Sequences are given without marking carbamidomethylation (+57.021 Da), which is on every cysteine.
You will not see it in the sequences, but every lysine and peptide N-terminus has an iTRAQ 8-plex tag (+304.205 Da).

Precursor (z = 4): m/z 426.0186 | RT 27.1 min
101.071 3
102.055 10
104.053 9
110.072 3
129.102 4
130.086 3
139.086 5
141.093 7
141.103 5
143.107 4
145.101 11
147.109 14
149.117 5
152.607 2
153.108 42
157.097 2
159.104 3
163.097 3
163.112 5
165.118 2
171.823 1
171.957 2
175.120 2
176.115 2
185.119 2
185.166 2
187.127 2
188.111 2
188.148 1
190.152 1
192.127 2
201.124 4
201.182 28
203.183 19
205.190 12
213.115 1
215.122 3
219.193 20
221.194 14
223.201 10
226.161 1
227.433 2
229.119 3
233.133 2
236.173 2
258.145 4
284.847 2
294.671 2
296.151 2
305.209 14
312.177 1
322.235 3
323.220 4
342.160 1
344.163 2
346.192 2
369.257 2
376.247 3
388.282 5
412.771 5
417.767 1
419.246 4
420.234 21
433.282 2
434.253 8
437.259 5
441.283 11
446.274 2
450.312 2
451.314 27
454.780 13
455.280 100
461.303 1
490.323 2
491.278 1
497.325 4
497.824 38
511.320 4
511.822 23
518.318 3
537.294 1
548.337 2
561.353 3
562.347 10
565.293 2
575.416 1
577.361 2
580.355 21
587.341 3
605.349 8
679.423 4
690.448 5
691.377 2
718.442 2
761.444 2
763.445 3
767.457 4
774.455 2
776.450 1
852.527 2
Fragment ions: imm E (102.055); y1(2+) (226.161); cleaved tag (305.209); b2-H2O(2+) (417.767); b1 (420.234); b3-H2O(2+) (446.274); y1 (451.314); b3(2+) (455.280); b4(2+) (511.822); b5(2+) (561.353); y2-H2O (562.347); y2 (580.355); y3 (679.423); b2 (852.527)
Hits: {"DKGLVEK": "98%"}
Molecular formula: C55[13C]21H133N18[15N]3O21 | Matched intensity: 35% | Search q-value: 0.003 | From protein: Trifunctional enzyme subunit alpha, mitochondrial (HADHA, A0A452FPW8) | Observed mass: 1700.045 Da | Residues the ladder does not order: none

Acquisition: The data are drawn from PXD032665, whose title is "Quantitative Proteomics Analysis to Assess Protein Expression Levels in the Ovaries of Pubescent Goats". In terms of species, the sample is from Capra hircus. The protease used was trypsin. Mass spectrometer: Q Exactive HF.